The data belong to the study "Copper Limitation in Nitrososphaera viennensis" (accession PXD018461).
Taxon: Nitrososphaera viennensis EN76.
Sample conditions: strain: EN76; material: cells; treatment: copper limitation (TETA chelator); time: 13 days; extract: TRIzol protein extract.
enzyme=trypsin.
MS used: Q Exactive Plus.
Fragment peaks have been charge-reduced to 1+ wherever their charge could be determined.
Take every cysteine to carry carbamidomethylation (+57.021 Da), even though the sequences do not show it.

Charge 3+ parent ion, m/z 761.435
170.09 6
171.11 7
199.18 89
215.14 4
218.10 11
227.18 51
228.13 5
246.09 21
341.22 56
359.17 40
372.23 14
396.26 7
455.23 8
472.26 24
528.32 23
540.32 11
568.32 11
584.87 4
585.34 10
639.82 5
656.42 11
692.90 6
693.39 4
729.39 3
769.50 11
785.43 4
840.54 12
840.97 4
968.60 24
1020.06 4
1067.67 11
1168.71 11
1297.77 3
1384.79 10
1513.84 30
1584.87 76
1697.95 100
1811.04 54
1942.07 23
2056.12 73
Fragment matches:
y3: 372.23
y4: 528.32
y5: 656.42
y6: 769.50
y7: 840.54
y8: 968.60
y9: 1067.67
y10: 1168.71
y10 2+: 584.87
y11: 1297.77
y12: 1384.79
y12 2+: 692.90
y13: 1513.84
y14: 1584.87
y15: 1697.95
y16: 1811.04
y17: 1942.07
y18: 2056.12
b2: 227.18
b3: 341.22
b4: 472.26
b5: 585.34
y15-NH3 2+: 840.97
y18-NH3 2+: 1020.06
b4-NH3: 455.23
b5-NH3: 568.32
a2: 199.18
int. NM-CO: 218.10
int. LN: 228.13
int. NM: 246.09
int. LNM: 359.17
Putative IDs:
1. LLNMLLAESETVQALKRPQK (high, 99%)
Share of listed intensity explained: 94%; Protein match: Aminotransferase (aspC, A0A060HHE7); Species: Nitrososphaera viennensis; Stretches of unproven order: P18-K20